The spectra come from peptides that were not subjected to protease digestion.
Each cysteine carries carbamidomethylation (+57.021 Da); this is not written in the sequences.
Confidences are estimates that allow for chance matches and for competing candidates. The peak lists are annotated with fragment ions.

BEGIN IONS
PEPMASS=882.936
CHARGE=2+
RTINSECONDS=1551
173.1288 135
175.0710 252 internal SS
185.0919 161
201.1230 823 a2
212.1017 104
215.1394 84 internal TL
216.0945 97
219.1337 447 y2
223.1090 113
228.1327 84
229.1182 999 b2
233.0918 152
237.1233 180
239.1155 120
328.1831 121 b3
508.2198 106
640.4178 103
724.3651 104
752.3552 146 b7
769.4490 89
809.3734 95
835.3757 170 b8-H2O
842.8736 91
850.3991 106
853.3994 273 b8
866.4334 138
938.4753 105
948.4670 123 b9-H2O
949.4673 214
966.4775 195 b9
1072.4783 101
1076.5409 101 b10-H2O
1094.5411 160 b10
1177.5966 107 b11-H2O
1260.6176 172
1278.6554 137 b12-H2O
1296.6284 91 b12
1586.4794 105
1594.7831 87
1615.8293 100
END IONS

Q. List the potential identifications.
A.
1. VEVEGTHTLQTTYSSL [0.99]

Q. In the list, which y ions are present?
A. y2.

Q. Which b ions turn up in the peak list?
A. b2, b3, b7, b8, b9, b10 and b12.

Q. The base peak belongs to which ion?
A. Peak at m/z 229.1182, assigned b2: the first 2 residues (VE), charge 1+.